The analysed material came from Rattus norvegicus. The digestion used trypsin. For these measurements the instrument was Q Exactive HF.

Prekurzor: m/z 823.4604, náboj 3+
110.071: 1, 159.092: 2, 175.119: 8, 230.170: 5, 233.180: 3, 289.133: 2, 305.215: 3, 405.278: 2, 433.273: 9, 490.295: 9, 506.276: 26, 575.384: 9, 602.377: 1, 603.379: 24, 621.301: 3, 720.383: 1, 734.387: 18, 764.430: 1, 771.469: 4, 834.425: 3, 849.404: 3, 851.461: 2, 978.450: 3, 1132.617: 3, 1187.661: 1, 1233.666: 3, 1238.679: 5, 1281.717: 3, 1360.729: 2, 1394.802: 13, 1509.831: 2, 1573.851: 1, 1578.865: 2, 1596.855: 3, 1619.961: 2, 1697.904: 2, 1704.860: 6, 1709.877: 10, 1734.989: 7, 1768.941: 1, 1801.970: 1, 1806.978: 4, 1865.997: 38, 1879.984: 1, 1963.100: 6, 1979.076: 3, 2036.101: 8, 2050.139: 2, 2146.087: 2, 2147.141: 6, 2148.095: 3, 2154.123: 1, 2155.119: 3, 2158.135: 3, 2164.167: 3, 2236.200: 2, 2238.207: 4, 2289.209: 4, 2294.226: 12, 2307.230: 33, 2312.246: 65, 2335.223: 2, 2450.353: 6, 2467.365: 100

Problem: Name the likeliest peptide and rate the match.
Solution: {"[TMTpro]-QGLPATSDIK[TMTpro]DIDSLMR": "almost certain"}

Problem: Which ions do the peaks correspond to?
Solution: y14 = 1865.997, y4 = 506.276, b3 = 603.379, y6 = 734.387, y9 = 1394.802, a3 = 575.384, b1 = 433.273, b2 = 490.295, y1 = 175.119, y16 = 2036.101, b11 = 1734.989, b13 = 1963.100, b5 = 771.469, whole tag = 305.215, y11 = 1596.855, y15 = 1979.076, y5 = 621.301, y8 = 1281.717, y12 = 1697.904, y10 = 1509.831, b14 = 2050.139, y2-NH3 = 289.133, b10 = 1619.961, a1 = 405.278, b9 = 1187.661, y13 = 1768.941

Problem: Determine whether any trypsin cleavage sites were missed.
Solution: 1 altogether: after K10.

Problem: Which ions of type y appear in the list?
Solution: y1, y4, y5, y6, y8, y9, y10, y11, y12, y13, y14, y15 and y16.